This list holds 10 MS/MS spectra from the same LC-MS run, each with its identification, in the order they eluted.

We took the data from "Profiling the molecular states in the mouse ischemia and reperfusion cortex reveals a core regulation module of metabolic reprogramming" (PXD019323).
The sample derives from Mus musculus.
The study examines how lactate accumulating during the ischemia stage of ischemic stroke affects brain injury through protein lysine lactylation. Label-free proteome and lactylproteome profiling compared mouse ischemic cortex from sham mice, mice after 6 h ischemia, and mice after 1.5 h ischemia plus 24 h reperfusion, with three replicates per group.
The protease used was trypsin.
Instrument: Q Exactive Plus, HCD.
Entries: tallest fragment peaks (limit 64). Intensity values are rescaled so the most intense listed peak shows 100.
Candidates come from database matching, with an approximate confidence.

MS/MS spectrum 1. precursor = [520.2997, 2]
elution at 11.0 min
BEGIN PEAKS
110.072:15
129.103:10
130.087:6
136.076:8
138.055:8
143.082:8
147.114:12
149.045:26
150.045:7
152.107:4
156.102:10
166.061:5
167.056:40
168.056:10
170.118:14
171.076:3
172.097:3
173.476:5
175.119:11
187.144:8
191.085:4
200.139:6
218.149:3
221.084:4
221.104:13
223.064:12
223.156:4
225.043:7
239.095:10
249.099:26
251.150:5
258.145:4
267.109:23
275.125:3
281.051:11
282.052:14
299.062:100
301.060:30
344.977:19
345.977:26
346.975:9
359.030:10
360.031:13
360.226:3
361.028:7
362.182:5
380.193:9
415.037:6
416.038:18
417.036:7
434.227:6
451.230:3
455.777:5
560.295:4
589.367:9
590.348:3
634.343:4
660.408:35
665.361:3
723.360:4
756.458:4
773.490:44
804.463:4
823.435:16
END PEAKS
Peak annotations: {"773.490": "y6", "660.408": "y5", "249.099": "b2-H2O", "267.109": "b2", "110.072": "imm. H", "175.119": "y1", "589.367": "y4", "380.193": "b3", "362.182": "b3-H2O", "455.777": "y7++", "756.458": "y6-NH3", "451.230": "b4"}
Suggested sequence: EHLASK[+86.0368]IR
Confidence: fairly high, 85%
Precursor mass error: +2.6 ppm
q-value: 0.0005
Species: Mus musculus

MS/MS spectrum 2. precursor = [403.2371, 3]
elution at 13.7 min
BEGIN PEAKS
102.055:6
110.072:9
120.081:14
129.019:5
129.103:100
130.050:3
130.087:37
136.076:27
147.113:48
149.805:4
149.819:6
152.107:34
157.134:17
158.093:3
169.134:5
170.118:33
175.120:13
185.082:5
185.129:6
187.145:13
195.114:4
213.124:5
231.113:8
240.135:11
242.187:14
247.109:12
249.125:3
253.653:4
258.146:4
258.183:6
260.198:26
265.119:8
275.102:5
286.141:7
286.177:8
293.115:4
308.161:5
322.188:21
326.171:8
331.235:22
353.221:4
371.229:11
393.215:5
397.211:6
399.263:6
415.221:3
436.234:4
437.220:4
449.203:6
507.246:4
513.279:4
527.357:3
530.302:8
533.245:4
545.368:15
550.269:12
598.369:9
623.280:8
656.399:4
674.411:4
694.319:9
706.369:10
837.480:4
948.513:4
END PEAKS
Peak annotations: {"129.103": "y1-H2O", "147.113": "y1", "130.087": "y1-NH3", "136.076": "imm. Y", "260.198": "y2", "331.235": "y3", "545.368": "y4", "242.187": "b2", "371.229": "b3", "399.263": "internal-K[+86.0368]AL", "102.055": "imm. E", "397.211": "internal-EK[+86.0368]A-H2O", "656.399": "y5-H2O", "353.221": "b3-H2O", "507.246": "internal-YEK[+86.0368]", "948.513": "b7", "837.480": "y6", "674.411": "y5", "527.357": "y4-H2O", "415.221": "internal-EK[+86.0368]A"}
Suggested sequence: LKEYEK[+86.0368]ALK
Confidence: fairly high, 90%
Precursor mass error: +2.9 ppm
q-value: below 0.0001
Species: Mus musculus

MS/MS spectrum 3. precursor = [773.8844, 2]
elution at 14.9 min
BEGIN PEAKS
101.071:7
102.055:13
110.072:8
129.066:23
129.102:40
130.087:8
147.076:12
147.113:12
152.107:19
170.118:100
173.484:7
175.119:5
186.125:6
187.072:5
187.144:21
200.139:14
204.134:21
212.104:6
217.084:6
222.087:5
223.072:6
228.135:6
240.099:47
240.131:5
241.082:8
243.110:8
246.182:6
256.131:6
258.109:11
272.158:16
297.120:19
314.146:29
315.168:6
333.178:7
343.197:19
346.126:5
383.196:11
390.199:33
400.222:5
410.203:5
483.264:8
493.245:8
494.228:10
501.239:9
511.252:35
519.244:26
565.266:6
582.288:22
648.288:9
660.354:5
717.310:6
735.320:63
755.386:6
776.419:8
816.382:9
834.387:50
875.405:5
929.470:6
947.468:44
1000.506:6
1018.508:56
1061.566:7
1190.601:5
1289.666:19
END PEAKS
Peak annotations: {"735.320": "y7", "1018.508": "y10", "834.387": "y8", "240.099": "b2-H2O", "947.468": "y9", "129.102": "y1-H2O", "511.252": "b4-H2O", "390.199": "y4", "519.244": "y5", "582.288": "b5-H2O", "204.134": "y2", "297.120": "b3-H2O", "1289.666": "y12", "343.197": "internal-GK[+86.0368]A", "102.055": "a1", "147.113": "y1", "258.109": "b2", "816.382": "y8-H2O", "648.288": "y6", "501.239": "y5-H2O", "130.087": "y1-NH3", "241.082": "b2-NH3", "333.178": "y3", "101.071": "imm. Q", "186.125": "y2-H2O", "315.168": "y3-H2O", "717.310": "y7-H2O", "217.084": "internal-SE", "1000.506": "y10-H2O", "929.470": "y9-H2O", "187.072": "internal-EG", "346.126": "internal-SEE", "400.222": "internal-QGK[+86.0368]"}
Suggested sequence: EQGK[+86.0368]ALVSEEGEGK
Confidence: fairly high, 90%
Precursor mass error: +1.3 ppm
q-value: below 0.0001

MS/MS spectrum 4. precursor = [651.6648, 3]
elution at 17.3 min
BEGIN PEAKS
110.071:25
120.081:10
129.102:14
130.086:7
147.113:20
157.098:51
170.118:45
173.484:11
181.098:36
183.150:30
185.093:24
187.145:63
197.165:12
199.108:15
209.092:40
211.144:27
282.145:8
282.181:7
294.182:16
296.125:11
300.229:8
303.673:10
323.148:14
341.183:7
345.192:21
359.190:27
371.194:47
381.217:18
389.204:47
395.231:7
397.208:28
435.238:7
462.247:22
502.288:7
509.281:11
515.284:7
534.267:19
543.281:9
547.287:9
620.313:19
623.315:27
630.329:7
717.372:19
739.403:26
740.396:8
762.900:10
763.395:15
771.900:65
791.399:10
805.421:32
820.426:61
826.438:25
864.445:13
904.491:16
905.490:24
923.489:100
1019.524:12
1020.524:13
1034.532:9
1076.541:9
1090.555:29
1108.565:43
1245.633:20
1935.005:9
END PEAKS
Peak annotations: {"923.489": "y8", "771.900": "y14++", "820.426": "y15++", "157.098": "internal-PS-CO", "1108.565": "y10", "209.092": "b2-H2O", "1090.555": "y10-H2O", "623.315": "y11++", "739.403": "y6", "110.071": "imm. H", "826.438": "y7", "905.490": "y8-H2O", "185.093": "internal-PS", "462.247": "y8++", "147.113": "y1", "1245.633": "y11", "381.217": "y3", "294.182": "y2", "763.395": "y14-NH3++", "199.108": "a2", "129.102": "y1-H2O", "323.148": "internal-HGQ", "296.125": "b3-H2O", "762.900": "y14-H2O++", "120.081": "imm. F", "1034.532": "y9-NH3", "547.287": "y15+++", "543.281": "internal-PSSGK[+86.0368]", "282.145": "internal-PSP", "435.238": "internal-PSIH", "130.086": "y1-NH3", "395.231": "internal-PPSI"}
Suggested sequence: EPSPPSIHGQPSSGK[+86.0368]SFK
Confidence: fairly high, 85%
Precursor mass error: +4.4 ppm
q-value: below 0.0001
Species: Mus musculus

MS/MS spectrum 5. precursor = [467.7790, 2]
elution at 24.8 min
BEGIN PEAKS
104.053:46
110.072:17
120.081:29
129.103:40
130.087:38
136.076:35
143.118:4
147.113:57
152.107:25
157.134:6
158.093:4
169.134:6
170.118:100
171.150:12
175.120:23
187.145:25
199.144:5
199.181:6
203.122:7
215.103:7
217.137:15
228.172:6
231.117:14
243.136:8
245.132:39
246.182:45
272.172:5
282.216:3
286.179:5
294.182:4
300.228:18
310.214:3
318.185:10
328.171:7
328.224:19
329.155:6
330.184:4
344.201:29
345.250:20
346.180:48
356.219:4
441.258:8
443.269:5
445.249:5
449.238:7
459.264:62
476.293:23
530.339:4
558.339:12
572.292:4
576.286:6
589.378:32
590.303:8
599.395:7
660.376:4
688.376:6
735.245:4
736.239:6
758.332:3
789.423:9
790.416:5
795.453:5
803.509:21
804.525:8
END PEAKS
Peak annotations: {"459.264": "b3", "147.113": "y1", "346.180": "b2", "104.053": "imm. M", "246.182": "y2", "129.103": "y1-H2O", "245.132": "internal-IM", "130.087": "y1-NH3", "589.378": "y5", "344.201": "internal-IMV", "476.293": "y4", "803.509": "y6", "345.250": "y3", "328.224": "y3-NH3", "217.137": "internal-IM-CO", "231.117": "internal-MV", "171.150": "internal-VV-CO", "318.185": "a2", "590.303": "b4", "441.258": "b3-H2O", "203.122": "internal-MV-CO", "328.171": "b2-H2O", "228.172": "y2-H2O", "329.155": "b2-NH3", "199.144": "internal-VV", "443.269": "internal-IMVV", "330.184": "internal-MVV", "572.292": "b4-H2O"}
Suggested sequence: MK[+86.0368]IMVVK
Confidence: fairly high, 90%
Precursor mass error: +4.6 ppm
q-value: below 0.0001
Species: Mus musculus

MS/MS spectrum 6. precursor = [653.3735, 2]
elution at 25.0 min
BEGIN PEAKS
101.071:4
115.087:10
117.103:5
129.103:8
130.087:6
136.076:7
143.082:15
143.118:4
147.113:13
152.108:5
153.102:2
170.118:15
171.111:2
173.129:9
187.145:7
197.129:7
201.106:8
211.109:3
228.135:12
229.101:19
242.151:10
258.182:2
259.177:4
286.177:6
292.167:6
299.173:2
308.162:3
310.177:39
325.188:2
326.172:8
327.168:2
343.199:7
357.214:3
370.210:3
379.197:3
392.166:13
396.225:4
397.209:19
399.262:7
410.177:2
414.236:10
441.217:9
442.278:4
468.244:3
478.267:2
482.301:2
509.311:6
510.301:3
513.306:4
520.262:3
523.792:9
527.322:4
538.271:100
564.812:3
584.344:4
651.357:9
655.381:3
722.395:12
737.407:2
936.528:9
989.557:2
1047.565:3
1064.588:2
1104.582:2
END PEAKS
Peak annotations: {"538.271": "y4", "310.177": "y2", "229.101": "internal-PM", "143.082": "b2", "392.166": "internal-PMY", "147.113": "y1", "722.395": "y6", "228.135": "internal-VQ", "242.151": "b3", "115.087": "a2", "414.236": "internal-QK[+86.0368]A", "936.528": "y7", "441.217": "y3", "651.357": "y5", "129.103": "y1-H2O", "201.106": "internal-PM-CO", "343.199": "internal-QK[+86.0368]", "136.076": "imm. Y", "399.262": "internal-K[+86.0368]AI", "130.087": "y1-NH3", "292.167": "y2-H2O", "286.177": "internal-K[+86.0368]A", "527.322": "internal-QK[+86.0368]AI", "101.071": "imm. Q", "584.344": "b5", "513.306": "internal-AVQK[+86.0368]", "370.210": "b4", "520.262": "y4-H2O", "655.381": "b6", "1047.565": "y8-NH3", "299.173": "internal-AVQ", "258.182": "internal-K[+86.0368]A-CO", "1064.588": "y8"}
Suggested sequence: AAVQK[+86.0368]AIPMYK
Confidence: fairly high, 90%
Precursor mass error: +12.4 ppm
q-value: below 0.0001
Species: Mus musculus

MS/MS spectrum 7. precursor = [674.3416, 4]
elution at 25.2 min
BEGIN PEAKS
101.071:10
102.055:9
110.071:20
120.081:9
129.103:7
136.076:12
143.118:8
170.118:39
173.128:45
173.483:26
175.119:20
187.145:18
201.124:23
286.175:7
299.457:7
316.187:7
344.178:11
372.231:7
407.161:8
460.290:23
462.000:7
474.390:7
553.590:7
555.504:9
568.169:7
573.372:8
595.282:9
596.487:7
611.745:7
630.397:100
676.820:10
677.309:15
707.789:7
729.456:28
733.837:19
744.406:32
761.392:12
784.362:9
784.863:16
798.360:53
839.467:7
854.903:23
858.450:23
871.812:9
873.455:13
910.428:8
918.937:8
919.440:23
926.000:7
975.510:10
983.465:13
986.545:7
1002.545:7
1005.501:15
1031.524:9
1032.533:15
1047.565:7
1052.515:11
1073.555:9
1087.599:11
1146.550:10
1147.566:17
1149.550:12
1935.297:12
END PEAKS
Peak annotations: {"630.397": "y5", "798.360": "b15++", "744.406": "y12-H2O++", "729.456": "y6", "854.903": "b16++", "460.290": "y3", "110.071": "imm. H", "175.119": "y1", "733.837": "b14++", "983.465": "b18++", "136.076": "imm. Y", "344.178": "a3", "1052.515": "b11", "101.071": "imm. Q", "676.820": "b13++", "595.282": "b12++", "102.055": "imm. E", "573.372": "y4", "918.937": "b17++", "910.428": "b9", "372.231": "y2-NH3", "986.545": "y8", "286.175": "internal-AK[+86.0368]"}
Suggested sequence: LEEGHSSAVAAHYNELQEVGLAK[+86.0368]R
Confidence: fairly high, 90%
Precursor mass error: -1.3 ppm
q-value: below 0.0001
Species: Mus musculus

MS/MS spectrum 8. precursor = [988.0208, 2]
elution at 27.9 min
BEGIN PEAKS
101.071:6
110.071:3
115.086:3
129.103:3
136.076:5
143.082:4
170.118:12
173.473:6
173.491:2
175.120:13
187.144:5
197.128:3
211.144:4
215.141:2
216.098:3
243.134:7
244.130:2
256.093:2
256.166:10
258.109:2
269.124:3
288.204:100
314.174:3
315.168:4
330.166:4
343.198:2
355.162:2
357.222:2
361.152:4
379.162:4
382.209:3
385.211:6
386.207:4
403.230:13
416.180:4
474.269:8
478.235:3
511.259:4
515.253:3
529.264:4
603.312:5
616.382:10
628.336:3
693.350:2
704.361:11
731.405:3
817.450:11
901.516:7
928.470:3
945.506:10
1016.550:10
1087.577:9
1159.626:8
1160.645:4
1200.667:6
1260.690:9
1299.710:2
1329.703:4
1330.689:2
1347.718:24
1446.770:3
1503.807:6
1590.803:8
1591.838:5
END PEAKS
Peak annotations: {"288.204": "y2", "1347.718": "y11", "175.120": "y1", "403.230": "y3", "704.361": "y6", "817.450": "y7", "256.166": "b3", "945.506": "y8", "1260.690": "y10", "474.269": "y4", "1159.626": "y9", "243.134": "internal-LE", "101.071": "imm. Q", "1503.807": "y13", "385.211": "b4", "603.312": "y5", "187.144": "internal-LT-CO", "143.082": "b2", "330.166": "internal-LES", "386.207": "y3-NH3", "1329.703": "y11-H2O", "529.264": "b6", "511.259": "b6-H2O", "1446.770": "y12", "628.336": "b7", "928.470": "y8-NH3", "197.128": "internal-LT-H2O", "314.174": "internal-ALE", "115.086": "a2", "1330.689": "y11-NH3", "343.198": "internal-K[+86.0368]Q", "215.141": "internal-LT", "244.130": "internal-SGV"}
Suggested sequence: AALESGVSTK[+86.0368]QLTEADLR
Confidence: fairly high, 90%
Precursor mass error: +0.0 ppm
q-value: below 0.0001
Species: Mus musculus

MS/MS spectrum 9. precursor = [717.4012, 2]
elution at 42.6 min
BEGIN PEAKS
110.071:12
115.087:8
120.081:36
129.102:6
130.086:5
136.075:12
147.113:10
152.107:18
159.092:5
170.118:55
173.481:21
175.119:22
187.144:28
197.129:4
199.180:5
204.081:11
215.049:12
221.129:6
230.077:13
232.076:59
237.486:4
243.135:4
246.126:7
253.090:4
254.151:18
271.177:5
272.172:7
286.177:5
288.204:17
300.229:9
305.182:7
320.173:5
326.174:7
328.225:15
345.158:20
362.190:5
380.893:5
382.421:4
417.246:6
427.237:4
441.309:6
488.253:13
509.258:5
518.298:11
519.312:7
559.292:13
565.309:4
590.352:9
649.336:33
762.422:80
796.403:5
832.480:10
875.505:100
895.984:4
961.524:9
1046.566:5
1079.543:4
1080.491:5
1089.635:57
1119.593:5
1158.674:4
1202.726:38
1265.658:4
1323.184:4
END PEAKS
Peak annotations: {"875.505": "y7", "762.422": "y6", "232.076": "b2", "1089.635": "y8", "1202.726": "y9", "649.336": "y5", "175.119": "y1", "345.158": "b3", "288.204": "y2", "328.225": "internal-LK[+86.0368]", "559.292": "b4", "488.253": "internal-C[+57.0215]LK[+86.0368]", "204.081": "a2", "518.298": "y4", "300.229": "internal-LK[+86.0368]-CO", "417.246": "y3", "441.309": "internal-LK[+86.0368]I", "271.177": "y2-NH3", "243.135": "internal-EL"}
Suggested sequence: AC[+57.0215]LK[+86.0368]ILMTELR
Confidence: fairly high, 90%
Precursor mass error: +6.7 ppm
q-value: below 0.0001
Species: Mus musculus

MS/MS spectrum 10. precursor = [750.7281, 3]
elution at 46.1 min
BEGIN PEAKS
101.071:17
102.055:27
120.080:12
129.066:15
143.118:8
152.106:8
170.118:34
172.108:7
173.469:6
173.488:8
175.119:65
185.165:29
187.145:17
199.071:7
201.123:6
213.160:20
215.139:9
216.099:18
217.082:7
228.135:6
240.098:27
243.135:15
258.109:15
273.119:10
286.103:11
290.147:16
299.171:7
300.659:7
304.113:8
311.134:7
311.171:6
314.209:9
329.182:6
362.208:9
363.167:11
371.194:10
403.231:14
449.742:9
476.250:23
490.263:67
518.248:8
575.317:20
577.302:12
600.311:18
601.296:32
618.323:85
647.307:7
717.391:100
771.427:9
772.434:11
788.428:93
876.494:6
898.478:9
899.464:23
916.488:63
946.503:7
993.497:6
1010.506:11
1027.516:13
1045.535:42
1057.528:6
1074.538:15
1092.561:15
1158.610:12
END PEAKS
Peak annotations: {"717.391": "y6", "788.428": "y7", "618.323": "y5", "490.263": "y4", "175.119": "y1", "916.488": "y8", "1045.535": "y9", "601.296": "y5-NH3", "185.165": "a2", "102.055": "imm. E", "240.098": "internal-EQ-H2O", "476.250": "internal-NFK[+86.0368]", "899.464": "y8-NH3", "575.317": "b5", "213.160": "b2", "600.311": "y5-H2O", "216.099": "internal-TN", "101.071": "imm. Q", "187.145": "internal-LT-CO", "290.147": "y2", "1092.561": "b9", "1074.538": "b9-H2O", "243.135": "internal-EI", "258.109": "internal-EQ", "403.231": "y3", "1027.516": "y9-H2O", "577.302": "internal-TNFK[+86.0368]", "120.080": "imm. F", "1158.610": "y10", "363.167": "internal-TNF", "772.434": "b6-NH3", "286.103": "internal-SSE-H2O", "1010.506": "y17-H2O++", "273.119": "y2-NH3", "371.194": "internal-IEQ", "362.208": "internal-FK[+86.0368]", "449.742": "y8-H2O++", "898.478": "y8-H2O", "215.139": "internal-LT", "314.209": "b3", "304.113": "internal-SSE", "518.248": "internal-K[+86.0368]SSE", "199.071": "internal-SE-H2O", "217.082": "internal-SE", "299.171": "internal-QAV", "300.659": "y5-H2O++", "876.494": "b7", "228.135": "internal-VQ", "311.171": "internal-LTN-H2O", "201.123": "internal-SL", "329.182": "internal-LTN"}
Suggested sequence: VLTNFK[+86.0368]SSEIEQAVQSLDR
Confidence: fairly high, 90%
Precursor mass error: +3.8 ppm
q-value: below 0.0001
Species: Mus musculus